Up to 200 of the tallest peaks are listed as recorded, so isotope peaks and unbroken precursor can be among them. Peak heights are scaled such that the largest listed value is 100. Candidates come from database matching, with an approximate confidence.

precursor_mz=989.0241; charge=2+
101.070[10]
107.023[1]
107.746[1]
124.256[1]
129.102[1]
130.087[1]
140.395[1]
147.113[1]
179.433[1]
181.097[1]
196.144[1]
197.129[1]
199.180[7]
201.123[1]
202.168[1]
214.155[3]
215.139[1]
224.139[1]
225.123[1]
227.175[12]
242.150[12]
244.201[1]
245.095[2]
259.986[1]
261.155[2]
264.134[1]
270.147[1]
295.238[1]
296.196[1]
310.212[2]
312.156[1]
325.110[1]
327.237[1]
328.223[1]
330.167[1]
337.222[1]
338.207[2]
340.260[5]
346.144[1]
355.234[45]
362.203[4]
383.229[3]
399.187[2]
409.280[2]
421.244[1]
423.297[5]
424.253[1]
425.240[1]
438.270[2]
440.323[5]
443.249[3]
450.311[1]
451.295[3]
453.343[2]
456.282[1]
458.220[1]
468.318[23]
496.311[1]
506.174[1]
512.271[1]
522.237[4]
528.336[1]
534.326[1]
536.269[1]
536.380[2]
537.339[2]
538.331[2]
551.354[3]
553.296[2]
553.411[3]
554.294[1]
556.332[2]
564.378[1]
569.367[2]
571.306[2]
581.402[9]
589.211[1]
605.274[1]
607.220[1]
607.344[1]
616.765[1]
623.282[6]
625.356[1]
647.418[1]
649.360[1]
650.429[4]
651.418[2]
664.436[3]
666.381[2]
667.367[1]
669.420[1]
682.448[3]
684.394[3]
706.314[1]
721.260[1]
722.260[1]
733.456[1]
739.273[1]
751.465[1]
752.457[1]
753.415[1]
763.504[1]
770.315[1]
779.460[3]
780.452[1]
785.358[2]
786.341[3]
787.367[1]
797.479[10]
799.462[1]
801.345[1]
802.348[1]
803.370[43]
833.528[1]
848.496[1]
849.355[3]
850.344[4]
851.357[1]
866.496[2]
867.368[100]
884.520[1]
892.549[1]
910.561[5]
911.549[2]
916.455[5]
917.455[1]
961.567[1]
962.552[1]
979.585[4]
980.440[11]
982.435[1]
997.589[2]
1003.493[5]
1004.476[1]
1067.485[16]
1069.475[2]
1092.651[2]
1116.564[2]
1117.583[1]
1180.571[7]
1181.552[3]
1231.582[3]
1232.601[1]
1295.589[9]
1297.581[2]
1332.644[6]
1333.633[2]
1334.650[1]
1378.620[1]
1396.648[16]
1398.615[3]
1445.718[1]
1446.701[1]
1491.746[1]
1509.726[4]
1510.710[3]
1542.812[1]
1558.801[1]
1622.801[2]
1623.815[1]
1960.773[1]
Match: ILQLLTDLSIPM[Oxidation]TC[Carbamidomethyl]TNK
Estimated probability: 99%
Alternatives: none
Molecular formula: C85H149N21O28S2
Mass error: +0.7 ppm
Intensity explained: 76%
Cleavages seen: 15 of 16
Protein's organism: Drosophila melanogaster
Explained peaks: imm Q at 101.070 | y(1)-H2O at 129.102 | y(1)-NH3 at 130.087 | y(1) at 147.113 | int. LT-H2O at 197.129 | a(2) at 199.180 | int. LS at 201.123 | int. LQ-CO at 214.155 | int. LT at 215.139 | b(2) at 227.175 | int. LQ at 242.150 | int. PM[Oxidation] at 245.095 | y(2) at 261.155 | int. LLT-H2O at 310.212 | int. LTD-H2O at 312.156 | a(3) at 327.237 | int. LLT at 328.223 | int. LTD at 330.167 | b(3)-H2O at 337.222 | b(3)-NH3 at 338.207 | int. PM[Oxidation]T at 346.144 | b(3) at 355.234 | y(3) at 362.203 | a(4) at 440.323 | int. LLTD at 443.249 | b(4)-H2O at 450.311 | b(4)-NH3 at 451.295 | int. QLLT at 456.282 | b(4) at 468.318 | int. PM[Oxidation]TC[Carbamidomethyl] at 506.174 | y(4) at 522.237 | b(5)-NH3 at 564.378 | b(5) at 581.402 | y(5)-H2O at 605.274 | int. PM[Oxidation]TC[Carbamidomethyl]T at 607.220 | y(5) at 623.282 | b(6)-H2O at 664.436 | b(6) at 682.448 | y(6)-CH4SO at 706.314 | int. PM[Oxidation]TC[Carbamidomethyl]TN at 721.260 | int. PM[Oxidation]TC[Carbamidomethyl]TN M+1 at 722.260 | y(6) at 770.315 | b(7)-H2O at 779.460 | b(7)-NH3 at 780.452 | b(7) at 797.479 | y(7)-CH4SO at 803.370 | y(7)-H2O at 849.355 | y(7)-NH3 at 850.344 | y(7) at 867.368 | b(8)-H2O at 892.549 | b(8) at 910.561 | y(8)-CH4SO at 916.455 | y(8)-CH4SO M+1 at 917.455 | b(9)-H2O at 979.585 | b(9) at 997.589 | y(9)-CH4SO at 1003.493 | y(9) at 1067.485 | y(10)-CH4SO at 1116.564 | y(10) at 1180.571 | y(11) at 1295.589 | y(12)-CH4SO at 1332.644 | y(12) at 1396.648 | y(13) at 1509.726 | y(14) at 1622.801 | y(14) M+1 at 1623.815

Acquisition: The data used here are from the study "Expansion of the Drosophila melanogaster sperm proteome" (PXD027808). The origin of the sample is Drosophila melanogaster. The digestion used trypsin. Which instrument? Q Exactive.